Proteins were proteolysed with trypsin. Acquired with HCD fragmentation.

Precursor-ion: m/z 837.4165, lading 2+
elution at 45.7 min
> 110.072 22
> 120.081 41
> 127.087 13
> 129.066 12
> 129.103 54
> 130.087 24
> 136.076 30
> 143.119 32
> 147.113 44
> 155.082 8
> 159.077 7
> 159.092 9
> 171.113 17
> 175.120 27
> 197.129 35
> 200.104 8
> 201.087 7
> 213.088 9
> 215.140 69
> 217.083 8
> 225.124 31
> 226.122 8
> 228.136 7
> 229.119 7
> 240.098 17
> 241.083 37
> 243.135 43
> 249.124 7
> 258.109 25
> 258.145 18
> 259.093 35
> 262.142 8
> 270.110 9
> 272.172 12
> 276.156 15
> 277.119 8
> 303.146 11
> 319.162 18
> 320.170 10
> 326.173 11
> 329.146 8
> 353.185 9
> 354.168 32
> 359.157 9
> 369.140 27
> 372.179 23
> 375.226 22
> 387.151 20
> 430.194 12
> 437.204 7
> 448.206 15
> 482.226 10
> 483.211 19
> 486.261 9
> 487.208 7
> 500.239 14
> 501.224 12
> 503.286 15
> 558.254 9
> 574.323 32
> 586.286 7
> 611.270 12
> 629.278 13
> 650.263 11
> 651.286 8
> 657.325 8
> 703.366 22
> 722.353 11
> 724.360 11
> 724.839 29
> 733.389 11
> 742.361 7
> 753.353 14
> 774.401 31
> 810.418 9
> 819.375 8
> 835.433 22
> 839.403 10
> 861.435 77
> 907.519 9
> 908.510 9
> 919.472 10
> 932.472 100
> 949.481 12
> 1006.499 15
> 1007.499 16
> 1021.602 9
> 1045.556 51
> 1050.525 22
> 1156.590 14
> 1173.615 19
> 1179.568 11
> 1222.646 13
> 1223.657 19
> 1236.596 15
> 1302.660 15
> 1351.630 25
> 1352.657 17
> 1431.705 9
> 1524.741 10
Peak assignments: 129.103 = y1-H2O; 130.087 = y1-NH3; 147.113 = y1; 159.077 = int AS; 200.104 = int AQ; 201.087 = int AE; 215.140 = a2; 225.124 = b2-H2O; 228.136 = int QV; 229.119 = int VE; 240.098 = int EQ-H2O; 241.083 = int EE-H2O; 243.135 = b2; 258.109 = int EQ; 258.145 = y2-H2O; 259.093 = int EE; 276.156 = y2; 329.146 = int EAQ; 354.168 = b3-H2O; 359.157 = int ASAE; 369.140 = int EEQ-H2O; 372.179 = b3; 375.226 = y3; 387.151 = int EEQ; 483.211 = b4-H2O; 486.261 = y4-NH3; 500.239 = int LEEQ; 501.224 = b4; 503.286 = y4; 574.323 = y5; 611.270 = b5-H2O; 629.278 = b5; 703.366 = y6; 724.360 = b6-H2O; 742.361 = b6; 774.401 = y7; 861.435 = y8; 932.472 = y9; 1045.556 = y10; 1156.590 = y11-NH3; 1173.615 = y11; 1302.660 = y12; 1431.705 = y13
Best hit: ELEEQLASAEAQVEK - 99%
Monoisotopic mass: 1672.8156 Da | Error: +1.7 ppm | Intensity explained: 57% | Bonds covered: 13 of 14 | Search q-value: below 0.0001